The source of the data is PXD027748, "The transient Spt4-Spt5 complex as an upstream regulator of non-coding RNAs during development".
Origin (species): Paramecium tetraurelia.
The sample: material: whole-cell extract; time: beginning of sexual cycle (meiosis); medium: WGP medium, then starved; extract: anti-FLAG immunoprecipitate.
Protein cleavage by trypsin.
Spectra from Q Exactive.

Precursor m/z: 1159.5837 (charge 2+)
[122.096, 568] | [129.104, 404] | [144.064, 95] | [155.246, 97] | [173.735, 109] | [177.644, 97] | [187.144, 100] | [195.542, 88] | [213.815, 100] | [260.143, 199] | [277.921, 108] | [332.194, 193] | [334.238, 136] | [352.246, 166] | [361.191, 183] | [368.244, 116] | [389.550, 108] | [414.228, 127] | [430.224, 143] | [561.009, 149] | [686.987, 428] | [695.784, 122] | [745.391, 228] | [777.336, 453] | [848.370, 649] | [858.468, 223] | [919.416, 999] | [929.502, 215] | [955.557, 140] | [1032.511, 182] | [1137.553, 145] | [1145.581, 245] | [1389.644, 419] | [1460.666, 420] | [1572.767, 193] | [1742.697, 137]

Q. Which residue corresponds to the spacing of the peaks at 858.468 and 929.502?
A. A residue mass of 71.037, that of alanine (A), matches the observed gap of 71.034.

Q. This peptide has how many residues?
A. The peptide is 22 residues long.

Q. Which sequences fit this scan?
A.
1) MKTIAEALADELIAASNEDGQK | secure

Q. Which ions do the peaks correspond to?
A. [(332.194, "y3"), (777.336, "y7"), (848.370, "y8"), (919.416, "y9"), (1032.511, "y10"), (1145.581, "y11"), (1389.644, "y13"), (1460.666, "y14"), (260.143, "b2"), (361.191, "b3"), (745.391, "b7"), (858.468, "b8"), (929.502, "b9"), (129.104, "y1-H2O")]